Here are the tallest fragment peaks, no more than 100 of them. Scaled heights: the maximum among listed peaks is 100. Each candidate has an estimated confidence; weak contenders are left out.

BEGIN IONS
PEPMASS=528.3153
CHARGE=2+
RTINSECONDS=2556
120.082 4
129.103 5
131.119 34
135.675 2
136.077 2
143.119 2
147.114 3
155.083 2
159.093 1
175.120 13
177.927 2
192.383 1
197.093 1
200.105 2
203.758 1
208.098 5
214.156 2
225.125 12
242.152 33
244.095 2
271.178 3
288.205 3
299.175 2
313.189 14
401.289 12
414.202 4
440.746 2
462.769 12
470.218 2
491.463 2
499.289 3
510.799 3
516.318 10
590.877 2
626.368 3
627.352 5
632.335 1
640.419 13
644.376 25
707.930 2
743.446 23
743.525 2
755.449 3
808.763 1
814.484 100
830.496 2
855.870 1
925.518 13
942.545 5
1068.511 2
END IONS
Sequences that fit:
- LQAVQDILR 99%
Modifications: none
Error: +2.4 ppm
Explained intensity: 75%
Bonds covered: 8 of 8
Source protein: Dedicator of cytokinesis protein 3 isoform X1 (LOC113502591, A0A7E5WH49)
Taxon: Trichoplusia ni
Precursor neutral mass: 1054.616 Da
Residues whose order the peaks leave open: none
Peak identities:
ion	m/z
y(1)	175.120
y(2)	288.205
y(3)	401.289
y(4)	516.318
y(5)	644.376
y(6)	743.446
y(7)	814.484
y(8)	942.545
b(2)	242.152
b(3)	313.189
y(2)-17	271.178
y(4)-17	499.289
y(5)-18	626.368
y(5)-17	627.352
y(8)-17	925.518
y(8)-18(2+)	462.769
b(2)-17	225.125
a(2)	214.156
int QA	200.105
int QD	244.095
int QAV	299.175
int AVQD	414.202

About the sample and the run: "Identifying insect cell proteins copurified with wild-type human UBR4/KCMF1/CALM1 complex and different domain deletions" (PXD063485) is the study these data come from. The sample derives from Trichoplusia ni. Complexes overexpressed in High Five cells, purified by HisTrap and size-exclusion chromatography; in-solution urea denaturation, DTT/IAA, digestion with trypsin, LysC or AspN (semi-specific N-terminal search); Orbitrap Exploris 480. The sample: strain: High Five cells; material: purified recombinant human UBR4/KCMF1/CALM1 complex with copurified insect proteins; extract: HisTrap affinity and size-exclusion purification. Protease used: trypsin. Instrument: Orbitrap Exploris 480 (fragmentation by HCD).